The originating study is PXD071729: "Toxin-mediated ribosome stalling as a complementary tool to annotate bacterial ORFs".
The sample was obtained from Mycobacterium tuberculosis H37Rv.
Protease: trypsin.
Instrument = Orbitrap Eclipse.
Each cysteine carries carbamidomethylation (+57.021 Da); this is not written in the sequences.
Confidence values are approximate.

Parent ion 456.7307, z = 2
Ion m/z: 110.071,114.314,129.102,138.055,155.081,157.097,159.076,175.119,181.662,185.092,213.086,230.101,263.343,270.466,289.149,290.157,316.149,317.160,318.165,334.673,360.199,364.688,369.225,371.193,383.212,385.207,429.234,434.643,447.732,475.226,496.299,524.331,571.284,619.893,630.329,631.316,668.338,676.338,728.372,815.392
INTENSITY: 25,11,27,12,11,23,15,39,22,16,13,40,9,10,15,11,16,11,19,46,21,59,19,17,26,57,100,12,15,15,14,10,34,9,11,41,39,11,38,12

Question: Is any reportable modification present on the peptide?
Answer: No, none.

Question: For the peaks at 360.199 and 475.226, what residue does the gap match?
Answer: The gap is 115.027, which matches aspartate (D), residue mass 115.027.

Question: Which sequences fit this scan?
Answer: PSPGVDGQR
Confidence in the match: near certain, 99%
Next best: none found

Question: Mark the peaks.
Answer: {"175.119": "y1", "360.199": "y3", "475.226": "y4", "631.316": "y6", "728.372": "y7", "364.688": "y7^2+", "185.092": "b2", "157.097": "a2"}